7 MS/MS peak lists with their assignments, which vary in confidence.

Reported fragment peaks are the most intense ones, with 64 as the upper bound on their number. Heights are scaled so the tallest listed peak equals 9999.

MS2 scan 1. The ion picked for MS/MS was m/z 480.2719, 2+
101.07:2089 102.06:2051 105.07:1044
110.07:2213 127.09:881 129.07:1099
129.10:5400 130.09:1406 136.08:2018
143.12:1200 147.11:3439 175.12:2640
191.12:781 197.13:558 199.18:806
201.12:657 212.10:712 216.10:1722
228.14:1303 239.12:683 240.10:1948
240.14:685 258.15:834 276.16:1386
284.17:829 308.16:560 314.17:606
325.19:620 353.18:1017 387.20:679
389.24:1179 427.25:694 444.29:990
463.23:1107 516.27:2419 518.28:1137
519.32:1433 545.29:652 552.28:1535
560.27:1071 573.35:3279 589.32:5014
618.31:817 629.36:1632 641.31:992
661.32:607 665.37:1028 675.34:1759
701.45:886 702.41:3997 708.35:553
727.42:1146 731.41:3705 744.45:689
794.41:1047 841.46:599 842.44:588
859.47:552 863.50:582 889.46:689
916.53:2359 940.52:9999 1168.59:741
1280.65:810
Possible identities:
#1 SQK[+43.0058]PVMVK, very low, 35%
#2 something unlisted, medium, 65%
Ions assigned:
* 101.07 = imm Q
* 129.10 = y1-18
* 130.09 = y1-17
* 147.11 = y1
* 216.10 = b2
* 387.20 = b3
* 573.35 = y5
* 727.42 = y6-17
* 744.45 = y6

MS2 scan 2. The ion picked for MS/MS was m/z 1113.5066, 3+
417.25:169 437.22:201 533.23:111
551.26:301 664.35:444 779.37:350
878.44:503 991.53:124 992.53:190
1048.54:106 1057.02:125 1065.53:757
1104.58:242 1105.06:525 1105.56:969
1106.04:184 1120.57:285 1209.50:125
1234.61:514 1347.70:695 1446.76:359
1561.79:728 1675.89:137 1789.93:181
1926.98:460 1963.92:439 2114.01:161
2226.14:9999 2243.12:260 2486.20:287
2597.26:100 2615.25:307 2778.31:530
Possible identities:
#1 SGN[+0.9840]SDVYENEIPGGQYTNLHFQAHSMGLGSK, low, 50%
#2 something unlisted, low, 50%
Ions assigned:
* 1065.53 = y20^2+
* 1209.50 = b11
* 1234.61 = y23-18^2+
* 2243.12 = y21
* 2486.20 = y23
* 2597.26 = y24-18
* 2615.25 = y24
* 2778.31 = y25

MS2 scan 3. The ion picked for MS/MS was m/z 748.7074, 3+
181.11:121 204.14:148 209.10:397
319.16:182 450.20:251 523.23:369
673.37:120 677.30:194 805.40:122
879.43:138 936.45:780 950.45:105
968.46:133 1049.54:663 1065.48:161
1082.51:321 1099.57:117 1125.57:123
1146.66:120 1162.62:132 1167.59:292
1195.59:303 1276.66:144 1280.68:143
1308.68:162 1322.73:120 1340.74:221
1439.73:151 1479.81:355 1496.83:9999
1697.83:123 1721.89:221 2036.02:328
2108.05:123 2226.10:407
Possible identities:
#1 HAAENPGKYNILGTNTIMDK[+57.0215], medium, 65%
#2 HAAENPGKYNILGTNTIMD[+57.0215]K, very low, 10%
#3 something unlisted, very low, 25%
Ions assigned (best match):
* 181.11 = a2
* 204.14 = y1
* 209.10 = b2
* 319.16 = y2
* 450.20 = y3
* 523.23 = b5
* 673.37 = PGKYNI internal
* 677.30 = b7
* 805.40 = b8
* 879.43 = y7
* 936.45 = y8
* 950.45 = b9-18
* 968.46 = b9
* 1049.54 = y9
* 1065.48 = b10-17
* 1082.51 = b10
* 1162.62 = y10
* 1167.59 = a11
* 1195.59 = b11
* 1276.66 = y11
* 1280.68 = a12
* 1308.68 = b12
* 1439.73 = y12
* 1721.89 = y15
* 2036.02 = y18

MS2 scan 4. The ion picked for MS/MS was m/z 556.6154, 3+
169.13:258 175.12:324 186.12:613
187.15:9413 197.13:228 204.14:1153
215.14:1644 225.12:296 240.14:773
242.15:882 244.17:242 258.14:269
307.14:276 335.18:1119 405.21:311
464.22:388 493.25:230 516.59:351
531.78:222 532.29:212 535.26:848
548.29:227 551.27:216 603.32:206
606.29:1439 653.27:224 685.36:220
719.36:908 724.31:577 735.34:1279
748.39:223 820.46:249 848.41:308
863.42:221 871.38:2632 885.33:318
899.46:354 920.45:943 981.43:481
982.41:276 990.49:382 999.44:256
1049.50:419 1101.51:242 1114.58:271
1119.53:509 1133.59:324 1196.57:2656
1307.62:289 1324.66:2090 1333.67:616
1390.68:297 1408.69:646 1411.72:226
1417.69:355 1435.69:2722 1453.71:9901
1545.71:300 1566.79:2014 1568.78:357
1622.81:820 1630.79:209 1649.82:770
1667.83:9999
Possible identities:
#1 TIEKFEK[+57.0215]EAAEMGK, medium, 75%
#2 something unlisted, very low, 25%
Ions assigned:
* 186.12 = y2-18
* 187.15 = a2
* 197.13 = b2-18
* 204.14 = y2
* 215.14 = b2
* 240.14 = EK-18 internal
* 258.14 = EK internal
* 335.18 = y3
* 405.21 = EKF internal
* 464.22 = y4
* 531.78 = b8^2+
* 535.26 = y5
* 606.29 = y6
* 735.34 = y7
* 748.39 = b6
* 920.45 = y8
* 1049.50 = y9
* 1133.59 = b9
* 1196.57 = y10
* 1324.66 = y11
* 1333.67 = b11
* 1435.69 = y12-18
* 1453.71 = y12
* 1566.79 = y13
* 1667.83 = precursor

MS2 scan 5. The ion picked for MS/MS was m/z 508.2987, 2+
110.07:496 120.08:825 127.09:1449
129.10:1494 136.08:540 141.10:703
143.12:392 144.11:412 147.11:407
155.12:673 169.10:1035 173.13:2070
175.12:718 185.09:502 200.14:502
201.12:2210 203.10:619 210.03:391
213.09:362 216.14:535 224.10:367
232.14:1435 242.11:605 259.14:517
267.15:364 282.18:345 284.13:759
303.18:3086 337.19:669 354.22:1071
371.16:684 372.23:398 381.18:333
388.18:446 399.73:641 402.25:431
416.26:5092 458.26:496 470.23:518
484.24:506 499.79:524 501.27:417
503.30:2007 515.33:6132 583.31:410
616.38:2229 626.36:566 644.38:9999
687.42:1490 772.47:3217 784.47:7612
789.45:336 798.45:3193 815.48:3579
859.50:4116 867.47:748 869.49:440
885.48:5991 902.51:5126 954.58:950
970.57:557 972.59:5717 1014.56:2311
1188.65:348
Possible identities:
#1 IK[+43.0058]DTVLQR, medium, 75%
#2 [+43.0058]-IKDTVLQR, very low, 15%
Taxon: Homo sapiens
Ions assigned (best match):
* 175.12 = y1
* 303.18 = y2
* 372.23 = a3
* 388.18 = K[+43.0058]DT internal
* 416.26 = y3
* 484.24 = b4-17
* 499.79 = precursor-17^2+
* 501.27 = b4
* 515.33 = y4
* 583.31 = b5-17
* 616.38 = y5
* 885.48 = y7-17
* 902.51 = y7

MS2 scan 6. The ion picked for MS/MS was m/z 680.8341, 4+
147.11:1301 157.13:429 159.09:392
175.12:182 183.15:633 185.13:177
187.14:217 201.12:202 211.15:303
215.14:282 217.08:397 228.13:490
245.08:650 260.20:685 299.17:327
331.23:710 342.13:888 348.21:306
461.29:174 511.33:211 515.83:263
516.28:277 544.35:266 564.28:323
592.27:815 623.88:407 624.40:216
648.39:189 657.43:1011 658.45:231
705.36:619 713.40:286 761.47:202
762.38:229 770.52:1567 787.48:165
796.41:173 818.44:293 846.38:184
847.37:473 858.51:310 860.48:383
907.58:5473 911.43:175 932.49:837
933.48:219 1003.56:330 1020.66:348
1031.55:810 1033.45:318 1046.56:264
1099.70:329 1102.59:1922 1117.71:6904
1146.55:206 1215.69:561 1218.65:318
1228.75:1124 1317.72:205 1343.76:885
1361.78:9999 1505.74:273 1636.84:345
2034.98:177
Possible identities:
#1 VQALEEANNDLENKIQDWYDK[+57.0215]K, very low, 35%
#2 VQALEEANNDLENKIQDWYD[+57.0215]KK, very low, 5%
#3 something unlisted, low, 60%
Ions assigned (best match):
* 147.11 = y1
* 159.09 = imm W
* 228.13 = b2
* 299.17 = b3
* 762.38 = y11^2+
* 796.41 = y5
* 911.43 = y6
* 1146.55 = y18-17^2+
* 1505.74 = y11-18
* 1636.84 = y12

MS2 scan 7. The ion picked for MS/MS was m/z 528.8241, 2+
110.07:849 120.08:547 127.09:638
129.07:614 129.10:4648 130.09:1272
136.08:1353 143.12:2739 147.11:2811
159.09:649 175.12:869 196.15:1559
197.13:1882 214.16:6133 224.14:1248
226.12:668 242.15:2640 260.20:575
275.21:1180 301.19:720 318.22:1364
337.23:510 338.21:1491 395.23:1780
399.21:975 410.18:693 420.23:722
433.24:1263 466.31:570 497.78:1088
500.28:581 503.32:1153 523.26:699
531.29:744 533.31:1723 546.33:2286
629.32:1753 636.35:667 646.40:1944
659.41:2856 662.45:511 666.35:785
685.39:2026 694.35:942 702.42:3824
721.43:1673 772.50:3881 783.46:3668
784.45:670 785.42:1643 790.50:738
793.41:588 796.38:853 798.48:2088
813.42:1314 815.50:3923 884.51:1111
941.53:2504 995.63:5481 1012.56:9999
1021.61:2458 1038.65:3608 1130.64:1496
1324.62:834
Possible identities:
#1 QILGVIDK[+43.0058]K, fairly high, 90%
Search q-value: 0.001
Taxon: Homo sapiens
Residues the ladder does not order: Q1-I2, G4-V5
Ions assigned:
* 129.10 = y1-18
* 130.09 = y1-17
* 147.11 = y1
* 214.16 = a2
* 224.14 = b2-18
* 242.15 = b2
* 301.19 = y2-17
* 318.22 = y2
* 337.23 = b3-18
* 338.21 = b3-17
* 395.23 = b4-17
* 433.24 = y3
* 546.33 = y4
* 685.39 = y6-17
* 702.42 = y6
* 721.43 = b7-18
* 798.48 = y7-17
* 815.50 = y7

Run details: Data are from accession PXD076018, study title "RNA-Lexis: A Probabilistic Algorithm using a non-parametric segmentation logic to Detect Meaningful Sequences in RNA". Species: Homo sapiens. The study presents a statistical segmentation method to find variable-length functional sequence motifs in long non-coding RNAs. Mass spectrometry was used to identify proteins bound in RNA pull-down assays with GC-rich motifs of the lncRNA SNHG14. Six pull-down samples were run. The protein sample was treated with trypsin for digestion. Spectra from Orbitrap Exploris 480. Note that fragments of known charge are reported as if singly charged.